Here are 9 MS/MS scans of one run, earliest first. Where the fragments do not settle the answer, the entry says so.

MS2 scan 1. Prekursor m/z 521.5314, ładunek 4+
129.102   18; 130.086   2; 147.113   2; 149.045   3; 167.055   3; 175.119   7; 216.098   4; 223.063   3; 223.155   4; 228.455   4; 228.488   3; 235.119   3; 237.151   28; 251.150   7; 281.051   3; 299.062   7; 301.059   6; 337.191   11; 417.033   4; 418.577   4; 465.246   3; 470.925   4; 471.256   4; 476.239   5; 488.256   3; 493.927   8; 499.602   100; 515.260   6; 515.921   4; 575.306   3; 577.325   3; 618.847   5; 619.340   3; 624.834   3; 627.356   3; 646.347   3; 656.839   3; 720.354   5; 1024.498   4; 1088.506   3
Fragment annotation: 175.119 y(1), 575.306 y(5), 646.347 y(6), 471.256 y(4)-NH3
Top candidate: TKHPHHLSLKEEASDVVR (60%)

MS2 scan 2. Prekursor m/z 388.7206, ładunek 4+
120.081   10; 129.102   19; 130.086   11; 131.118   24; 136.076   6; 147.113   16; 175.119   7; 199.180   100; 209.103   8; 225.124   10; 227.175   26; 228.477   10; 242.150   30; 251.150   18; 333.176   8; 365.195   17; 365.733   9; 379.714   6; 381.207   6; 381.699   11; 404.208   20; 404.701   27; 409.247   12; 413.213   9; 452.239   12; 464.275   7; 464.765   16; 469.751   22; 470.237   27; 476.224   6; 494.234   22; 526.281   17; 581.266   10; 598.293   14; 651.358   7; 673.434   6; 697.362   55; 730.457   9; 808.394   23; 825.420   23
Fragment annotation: 147.113 y(1), 673.434 y(6), 730.457 y(7), 365.733 y(7) 2+, 409.247 y(8) 2+, 651.358 y(12) 2+, 251.150 b(2), 365.195 b(3), 494.234 b(4), 129.102 y(1)-H2O, 130.086 y(1)-NH3, 464.275 y(9)-H2O 2+, 464.765 y(9)-NH3 2+, 476.224 b(4)-H2O
Top candidate: LHNELQSGSLRLGK (99%)
PTMs: none; Elemental formula: C66H114N22O21; Mass error: +0.3 ppm; Explained intensity: 25%; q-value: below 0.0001; Stretches of unproven order: L1-H2, L5-Q6, S9-G13

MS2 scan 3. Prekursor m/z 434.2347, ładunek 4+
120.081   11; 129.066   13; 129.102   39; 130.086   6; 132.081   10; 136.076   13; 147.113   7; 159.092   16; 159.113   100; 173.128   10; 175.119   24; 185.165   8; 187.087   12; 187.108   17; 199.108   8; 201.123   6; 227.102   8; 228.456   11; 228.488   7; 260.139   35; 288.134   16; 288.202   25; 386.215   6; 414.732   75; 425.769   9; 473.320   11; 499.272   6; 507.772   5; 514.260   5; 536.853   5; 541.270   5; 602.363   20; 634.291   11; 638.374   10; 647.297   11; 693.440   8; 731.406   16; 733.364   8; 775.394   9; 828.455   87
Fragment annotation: 175.119 y(1), 288.202 y(2), 647.297 y(5), 775.394 y(6), 514.260 y(4)-H2O, 136.076 immonium Y
Top candidate: INRAYEVLKDEDLR (90%)
PTMs: none; Elemental formula: C75H124N22O25; Mass error: -0.6 ppm; Explained intensity: 12%; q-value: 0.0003; Stretches of unproven order: I1-L8, D10-D12
Probable co-eluting peptide: SVTWPEEGKLR (3+), giving 187.108 b(2), 473.320 y(4), 602.363 y(5), 731.406 y(6), 828.455 y(7)

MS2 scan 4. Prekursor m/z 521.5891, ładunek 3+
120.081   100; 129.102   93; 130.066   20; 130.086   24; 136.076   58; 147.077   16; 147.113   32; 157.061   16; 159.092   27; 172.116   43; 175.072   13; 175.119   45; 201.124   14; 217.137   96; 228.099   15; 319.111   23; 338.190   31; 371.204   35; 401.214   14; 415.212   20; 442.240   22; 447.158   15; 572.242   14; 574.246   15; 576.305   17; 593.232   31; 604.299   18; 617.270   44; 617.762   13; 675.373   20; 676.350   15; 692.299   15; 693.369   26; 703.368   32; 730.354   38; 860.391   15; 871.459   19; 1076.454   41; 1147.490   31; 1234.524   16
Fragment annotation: 175.119 y(1), 693.369 y(5), 676.350 y(5)-NH3, 120.081 immonium F, 159.092 immonium W
Top candidate: STLHNWMNEFKR (60%)

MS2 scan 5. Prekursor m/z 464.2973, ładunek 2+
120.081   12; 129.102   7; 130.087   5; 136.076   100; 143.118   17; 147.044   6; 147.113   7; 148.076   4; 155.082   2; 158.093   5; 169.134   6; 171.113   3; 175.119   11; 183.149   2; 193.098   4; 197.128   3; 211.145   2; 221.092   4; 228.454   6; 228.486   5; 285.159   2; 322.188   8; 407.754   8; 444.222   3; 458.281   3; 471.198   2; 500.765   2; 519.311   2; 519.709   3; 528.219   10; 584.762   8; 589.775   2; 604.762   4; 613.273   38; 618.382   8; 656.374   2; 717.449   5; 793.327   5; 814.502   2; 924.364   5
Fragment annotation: 147.113 y(1), 519.311 y(5), 618.382 y(6), 717.449 y(7), 814.502 y(8), 407.754 y(8) 2+, 211.145 b(2), 129.102 y(1)-H2O, 130.087 y(1)-NH3, 183.149 a(2)
Top candidate: LPVVSSVVK (90%)
PTMs: none; Elemental formula: C43H78N10O12; Mass error: -0.0 ppm; Explained intensity: 15%; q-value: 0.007; Stretches of unproven order: S5-V8

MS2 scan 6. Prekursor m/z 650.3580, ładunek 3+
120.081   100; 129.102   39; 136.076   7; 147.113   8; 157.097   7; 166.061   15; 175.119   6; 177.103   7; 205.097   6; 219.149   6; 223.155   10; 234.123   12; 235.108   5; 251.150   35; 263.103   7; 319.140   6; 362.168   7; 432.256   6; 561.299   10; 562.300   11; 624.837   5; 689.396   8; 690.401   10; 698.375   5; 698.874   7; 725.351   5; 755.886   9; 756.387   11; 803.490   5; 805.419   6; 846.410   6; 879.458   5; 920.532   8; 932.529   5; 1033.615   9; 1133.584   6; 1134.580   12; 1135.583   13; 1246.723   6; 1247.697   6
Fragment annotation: 147.113 y(1), 920.532 y(8), 1033.615 y(9), 1246.723 y(11), 205.097 b(2), 319.140 b(3), 129.102 y(1)-H2O, 177.103 a(2), 120.081 immonium F
Top candidate: FGNADVVNVLSSHHLIVK (90%)
PTMs: none; Elemental formula: C88H141N25O25; Mass error: -0.4 ppm; Explained intensity: 41%; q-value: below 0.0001; Stretches of unproven order: F1-G2, A4-V7, N8-V9, S11-V17

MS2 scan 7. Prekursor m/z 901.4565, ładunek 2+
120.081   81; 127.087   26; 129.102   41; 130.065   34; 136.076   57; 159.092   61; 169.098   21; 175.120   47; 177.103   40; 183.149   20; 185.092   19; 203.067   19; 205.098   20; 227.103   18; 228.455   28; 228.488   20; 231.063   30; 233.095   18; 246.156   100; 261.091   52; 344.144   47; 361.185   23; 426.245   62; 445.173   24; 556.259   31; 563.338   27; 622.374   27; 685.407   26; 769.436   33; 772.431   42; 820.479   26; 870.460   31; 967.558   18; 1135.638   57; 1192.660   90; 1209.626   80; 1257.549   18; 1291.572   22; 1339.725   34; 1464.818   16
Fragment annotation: 563.338 y(5), 820.479 y(8), 1135.638 y(11), 1192.660 y(12), 1339.725 y(13), 261.091 b(2), 129.102 y(1)-H2O, 445.173 b(4)-H2O, 233.095 a(2), 120.081 immonium F
Top candidate: METTFGPAFSAVTTITK (90%)
PTMs: none; Elemental formula: C81H128N18O26S; Mass error: +0.9 ppm; Explained intensity: 30%; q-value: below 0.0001; Stretches of unproven order: M1-E2, P7-F9, S10-V12, T13-K17

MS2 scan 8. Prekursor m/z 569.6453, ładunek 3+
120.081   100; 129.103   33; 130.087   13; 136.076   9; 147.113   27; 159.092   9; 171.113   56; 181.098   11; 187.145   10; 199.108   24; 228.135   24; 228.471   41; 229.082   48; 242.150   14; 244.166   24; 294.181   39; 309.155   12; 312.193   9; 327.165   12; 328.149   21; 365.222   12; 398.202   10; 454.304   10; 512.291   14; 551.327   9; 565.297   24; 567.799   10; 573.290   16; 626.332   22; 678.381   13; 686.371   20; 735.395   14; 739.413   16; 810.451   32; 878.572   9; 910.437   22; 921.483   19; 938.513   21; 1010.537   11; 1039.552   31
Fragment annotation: 147.113 y(1), 551.327 y(4), 1010.537 y(8), 129.103 y(1)-H2O, 130.087 y(1)-NH3, 120.081 immonium F, 159.092 immonium W
Top candidate: [Acetyl]-ALQTLQSSWVTFRK (60%)
Probable co-eluting peptide: TKDDIIICEIGDVFK (3+), giving 294.181 y(2), 565.297 y(5), 573.290 b(5), 678.381 y(6), 686.371 b(6), 910.437 y(8)

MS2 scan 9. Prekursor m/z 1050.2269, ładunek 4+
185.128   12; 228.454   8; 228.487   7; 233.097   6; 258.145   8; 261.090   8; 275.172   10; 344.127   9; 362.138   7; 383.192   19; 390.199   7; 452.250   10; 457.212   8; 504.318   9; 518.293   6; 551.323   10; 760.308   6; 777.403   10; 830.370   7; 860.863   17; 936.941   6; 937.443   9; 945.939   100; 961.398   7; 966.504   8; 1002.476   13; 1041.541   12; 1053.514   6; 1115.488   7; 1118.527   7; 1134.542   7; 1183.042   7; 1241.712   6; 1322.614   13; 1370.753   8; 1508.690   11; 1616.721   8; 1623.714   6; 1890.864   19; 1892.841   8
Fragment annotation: 275.172 y(2), 390.199 y(3), 518.293 y(4), 1134.542 y(9), 1322.614 y(11), 1508.690 y(12), 1623.714 y(13), 1890.864 y(16), 945.939 y(16) 2+, 1002.476 y(17) 2+, 1118.527 y(19) 2+, 1183.042 y(20) 2+, 185.128 b(2), 830.370 b(7), 860.863 b(15) 2+, 258.145 y(2)-NH3, 936.941 y(16)-H2O 2+, 233.097 int(MT), 261.090 int(ME), 344.127 int(EMT-H2O), 362.138 int(EMT), 383.192 int(PGLD), 937.443 y(16)-H2O 2+ isotope
Top candidate: LAMEQEQMGKDESNEIEMTIPGLDWGMEEVMQKDQK (90%)
PTMs: none; Elemental formula: C175H281N45O64S5; Mass error: +1.5 ppm; Explained intensity: 69%; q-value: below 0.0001; Stretches of unproven order: L1-A2, M3-Q7, M8-E15, M18-T19, P21-L23, G26-M27, E28-Q32, Q35-K36

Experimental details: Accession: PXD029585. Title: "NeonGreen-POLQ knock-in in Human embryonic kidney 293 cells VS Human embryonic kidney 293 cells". Species: Homo sapiens. enzyme=trypsin. Fragment spectra were generated by HCD and measured on Orbitrap Exploris 480.